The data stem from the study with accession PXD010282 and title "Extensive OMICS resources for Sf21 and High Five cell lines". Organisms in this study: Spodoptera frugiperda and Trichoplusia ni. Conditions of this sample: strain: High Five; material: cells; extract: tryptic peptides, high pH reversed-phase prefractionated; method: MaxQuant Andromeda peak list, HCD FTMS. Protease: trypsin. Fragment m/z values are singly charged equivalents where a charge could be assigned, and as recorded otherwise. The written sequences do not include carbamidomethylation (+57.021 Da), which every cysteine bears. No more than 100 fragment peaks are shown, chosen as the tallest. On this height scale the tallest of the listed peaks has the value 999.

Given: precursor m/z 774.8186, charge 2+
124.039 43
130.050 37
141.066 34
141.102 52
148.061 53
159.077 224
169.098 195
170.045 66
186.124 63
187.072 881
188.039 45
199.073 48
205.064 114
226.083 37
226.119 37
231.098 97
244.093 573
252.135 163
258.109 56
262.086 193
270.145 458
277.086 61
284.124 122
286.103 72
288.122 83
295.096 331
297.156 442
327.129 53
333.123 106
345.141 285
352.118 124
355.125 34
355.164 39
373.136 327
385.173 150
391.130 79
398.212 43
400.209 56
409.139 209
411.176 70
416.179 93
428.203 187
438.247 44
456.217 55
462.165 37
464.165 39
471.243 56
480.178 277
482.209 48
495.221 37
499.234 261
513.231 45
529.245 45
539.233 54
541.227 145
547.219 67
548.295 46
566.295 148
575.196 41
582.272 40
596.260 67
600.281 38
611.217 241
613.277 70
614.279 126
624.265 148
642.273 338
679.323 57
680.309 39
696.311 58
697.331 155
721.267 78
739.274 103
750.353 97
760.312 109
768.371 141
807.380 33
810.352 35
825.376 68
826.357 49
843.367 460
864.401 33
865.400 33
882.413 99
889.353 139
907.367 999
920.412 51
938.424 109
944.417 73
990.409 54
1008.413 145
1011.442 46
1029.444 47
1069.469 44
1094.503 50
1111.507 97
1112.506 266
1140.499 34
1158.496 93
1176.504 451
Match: DAGEPATPAQMAGGM[Oxidation]E
ID confidence: high
Competing matches: none
Formula: C61H97N17O26S2 | Calculated monoisotopic mass: 1547.6232 Da | Mass error: -0.4 ppm | Matched intensity: 78% | Backbone bonds with an ion: 12 of 15 | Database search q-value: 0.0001 | Source protein: T-complex protein 1 subunit gamma (LOC113503333, A0A7E5WJN2) | Measured neutral mass: 1547.623 Da
Marked peaks:
mz,ion
907.367,y_9
187.072,b_2
244.093,b_3
843.367,y_9-CH4SO
270.145,internal PAT
1176.504,y_12
297.156,internal PAQ
642.273,b_7
295.096,y_2
373.136,b_4
345.141,a_4
480.178,y_5
1112.506,a_12
499.234,internal PAQMA
611.217,y_6
159.077,a_2
409.139,y_4
169.098,internal PA
262.086,internal GGM[Oxidation]
252.135,internal PAT-H2O
624.265,b_7-H2O
566.295,internal PATPAQ
541.227,b_6
1008.413,y_10
889.353,y_9-H2O
614.279,a_7
352.118,y_3
284.124,internal GEP
205.064,internal GM[Oxidation]
938.424,b_10
333.123,internal AGGM[Oxidation]
739.274,y_7
231.098,y_2-CH4SO
1158.496,y_12-H2O
416.179,y_5-CH4SO
288.122,y_3-CH4SO
391.130,y_4-H2O
721.267,y_7-H2O
944.417,y_10-CH4SO
547.219,y_6-CH4SO
277.086,y_2-H2O
258.109,internal AGE
990.409,y_10-H2O
148.061,y_1
141.102,internal PA-CO
920.412,b_10-H2O
513.231,a_6
1069.469,b_11
355.164,internal AGEP
130.050,y_1-H2O
462.165,y_5-H2O
226.083,b_3-H2O
355.125,b_4-H2O
1140.499,b_12